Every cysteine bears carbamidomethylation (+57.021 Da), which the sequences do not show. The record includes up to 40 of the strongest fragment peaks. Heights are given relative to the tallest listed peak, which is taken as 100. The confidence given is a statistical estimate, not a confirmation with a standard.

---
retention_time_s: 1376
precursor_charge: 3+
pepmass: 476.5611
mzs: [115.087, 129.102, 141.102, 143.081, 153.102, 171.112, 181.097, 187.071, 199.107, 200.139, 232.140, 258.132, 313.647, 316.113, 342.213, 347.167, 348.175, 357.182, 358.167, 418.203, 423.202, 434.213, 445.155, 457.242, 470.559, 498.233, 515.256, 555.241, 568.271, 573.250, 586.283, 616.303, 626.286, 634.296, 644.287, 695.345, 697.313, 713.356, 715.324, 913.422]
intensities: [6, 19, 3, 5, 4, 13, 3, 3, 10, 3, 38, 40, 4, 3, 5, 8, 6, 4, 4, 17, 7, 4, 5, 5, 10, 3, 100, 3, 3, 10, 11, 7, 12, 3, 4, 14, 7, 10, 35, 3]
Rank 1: AAKADEEPTPADGR (99%)
PTMs: none; Error: -5.2 ppm; Cleavages seen: 10 of 13; Protein match: Uncharacterized protein KIAA1143 (KIAA1143, Q96AT1); Position in protein: 81-94; Neutral mass: 1426.661 Da
Annotated peaks: 115.087 -> a2; 143.081 -> b2; 171.112 -> int. PT-28; 181.097 -> int. PT-18; 187.071 -> int. AD; 199.107 -> int. PT; 200.139 -> int. AK; 232.140 -> y2; 258.132 -> y5^2; 316.113 -> int. ADE; 342.213 -> b4; 347.167 -> y3; 348.175 -> y7-18^2; 357.182 -> y7^2; 358.167 -> b7^2; 418.203 -> y4; 445.155 -> int. ADEE; 457.242 -> b5; 470.559 -> precursor-18^3; 498.233 -> y5-17; 515.256 -> y5; 568.271 -> b6-18; 586.283 -> b6; 616.303 -> y6; 634.296 -> y12-18^2; 695.345 -> y7-18; 697.313 -> b7-18; 713.356 -> y7; 715.324 -> b7; 913.422 -> b9

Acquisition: Sample source (organism): Homo sapiens. Peptides were produced with trypsin as the protease. The fragmentation method was HCD.